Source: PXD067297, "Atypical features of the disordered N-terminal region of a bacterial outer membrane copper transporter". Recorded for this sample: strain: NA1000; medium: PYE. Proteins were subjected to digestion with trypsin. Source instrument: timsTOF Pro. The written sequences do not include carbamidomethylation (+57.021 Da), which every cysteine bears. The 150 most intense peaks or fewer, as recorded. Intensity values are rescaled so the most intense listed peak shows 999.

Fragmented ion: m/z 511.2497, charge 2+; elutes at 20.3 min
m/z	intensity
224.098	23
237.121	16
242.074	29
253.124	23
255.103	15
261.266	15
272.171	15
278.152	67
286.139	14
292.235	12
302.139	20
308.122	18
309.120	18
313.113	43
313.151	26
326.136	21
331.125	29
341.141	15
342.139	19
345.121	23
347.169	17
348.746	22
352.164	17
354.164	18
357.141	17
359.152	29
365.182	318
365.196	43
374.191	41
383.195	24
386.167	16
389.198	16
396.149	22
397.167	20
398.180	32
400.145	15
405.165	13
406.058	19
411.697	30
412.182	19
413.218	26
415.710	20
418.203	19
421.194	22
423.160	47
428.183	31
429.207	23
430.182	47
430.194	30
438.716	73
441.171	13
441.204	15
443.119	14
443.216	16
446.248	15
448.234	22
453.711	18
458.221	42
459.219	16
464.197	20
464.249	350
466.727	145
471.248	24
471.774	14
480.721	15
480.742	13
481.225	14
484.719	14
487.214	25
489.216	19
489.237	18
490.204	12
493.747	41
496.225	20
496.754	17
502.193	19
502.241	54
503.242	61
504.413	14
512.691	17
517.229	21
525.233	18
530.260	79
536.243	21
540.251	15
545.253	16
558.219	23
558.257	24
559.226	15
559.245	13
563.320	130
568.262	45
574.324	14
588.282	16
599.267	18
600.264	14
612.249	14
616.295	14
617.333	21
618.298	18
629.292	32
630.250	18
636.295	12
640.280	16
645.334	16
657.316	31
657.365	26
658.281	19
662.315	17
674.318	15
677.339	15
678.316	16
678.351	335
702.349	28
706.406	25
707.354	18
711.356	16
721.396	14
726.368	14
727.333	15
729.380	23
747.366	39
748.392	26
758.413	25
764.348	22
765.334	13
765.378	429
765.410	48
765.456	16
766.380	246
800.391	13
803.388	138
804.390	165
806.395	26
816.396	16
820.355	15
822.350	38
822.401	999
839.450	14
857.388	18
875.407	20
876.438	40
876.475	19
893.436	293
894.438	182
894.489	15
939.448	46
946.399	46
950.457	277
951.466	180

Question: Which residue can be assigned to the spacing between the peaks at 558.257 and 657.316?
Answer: The residue matching the gap of 99.059 is valine (V), residue mass 99.068.

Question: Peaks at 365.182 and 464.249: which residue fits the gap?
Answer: A gap of 99.067 fits valine (V), residue mass 99.068.

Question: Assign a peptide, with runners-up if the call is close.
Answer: AGAGSDVVSMK 99%

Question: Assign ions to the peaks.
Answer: {"278.152": "y2", "331.125": "AGSD internal", "347.169": "y3-H2O", "359.152": "GSDV internal", "365.182": "y3", "374.191": "y7-H2O++", "383.195": "y7++", "411.697": "y8++", "438.716": "y9-NH3++", "441.171": "b6-H2O", "446.248": "y4-H2O", "464.249": "y4", "466.727": "y10-H2O++", "502.241": "prec-H2O++", "558.257": "b7", "563.320": "y5", "657.316": "b8", "678.351": "y6", "747.366": "y7-H2O", "765.378": "y7", "766.380": "y7 M+1", "804.390": "y8-H2O", "822.401": "y8", "857.388": "b10-H2O", "875.407": "b10", "893.436": "y9", "894.438": "y9 M+1", "950.457": "y10", "951.466": "y10 M+1"}

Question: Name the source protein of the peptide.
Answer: Isovaleryl-CoA dehydrogenase, mitochondrial (CCNA_02254, A0A0H3C9D3), residues 136 to 146.

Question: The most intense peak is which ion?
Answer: It is y8 at m/z 822.401: the last 8 residues (GSDVVSMK), charge 1+.

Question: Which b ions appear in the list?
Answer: b7, b8 and b10.